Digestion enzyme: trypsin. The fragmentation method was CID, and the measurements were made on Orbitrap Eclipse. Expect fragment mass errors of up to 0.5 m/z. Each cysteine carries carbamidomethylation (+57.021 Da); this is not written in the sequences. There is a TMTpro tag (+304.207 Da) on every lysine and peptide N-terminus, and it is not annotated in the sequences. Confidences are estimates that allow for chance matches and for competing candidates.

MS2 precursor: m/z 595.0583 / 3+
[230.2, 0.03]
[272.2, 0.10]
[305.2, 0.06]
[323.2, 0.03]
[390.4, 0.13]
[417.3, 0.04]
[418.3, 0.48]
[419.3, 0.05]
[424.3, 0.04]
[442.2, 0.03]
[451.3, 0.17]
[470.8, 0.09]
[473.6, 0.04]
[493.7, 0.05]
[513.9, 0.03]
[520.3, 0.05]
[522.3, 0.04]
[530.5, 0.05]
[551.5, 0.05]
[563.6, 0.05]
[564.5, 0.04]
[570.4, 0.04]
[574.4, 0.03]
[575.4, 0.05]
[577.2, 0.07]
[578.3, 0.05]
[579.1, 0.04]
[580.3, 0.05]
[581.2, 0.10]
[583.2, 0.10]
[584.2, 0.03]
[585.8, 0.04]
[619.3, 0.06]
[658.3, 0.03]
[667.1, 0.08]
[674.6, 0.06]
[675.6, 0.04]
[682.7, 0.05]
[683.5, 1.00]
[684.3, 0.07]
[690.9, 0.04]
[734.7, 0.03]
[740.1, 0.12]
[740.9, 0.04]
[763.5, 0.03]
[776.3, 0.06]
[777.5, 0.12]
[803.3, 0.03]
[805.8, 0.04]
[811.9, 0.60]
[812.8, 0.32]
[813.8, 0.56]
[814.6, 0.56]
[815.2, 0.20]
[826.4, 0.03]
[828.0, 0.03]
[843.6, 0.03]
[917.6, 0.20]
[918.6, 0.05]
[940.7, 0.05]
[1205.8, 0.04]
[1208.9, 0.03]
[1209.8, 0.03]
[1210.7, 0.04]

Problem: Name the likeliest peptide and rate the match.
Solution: IPTQVGKK
Estimated confidence: 99%

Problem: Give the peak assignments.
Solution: {"a(1) or y(5)+++": 390.4, "b(1)": 418.3, "b(1) iso1": 419.3, "y(1)": 451.3, "y(3)++": 470.8, "y(4)++": 520.3, "b(7)++": 667.1, "y(7)++": 683.5, "b(5)": 843.6, "y(3)": 940.7}

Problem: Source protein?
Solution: Rab11 family-interacting protein 1 (RAB11FIP1, Q6WKZ4), residues 1272 to 1279.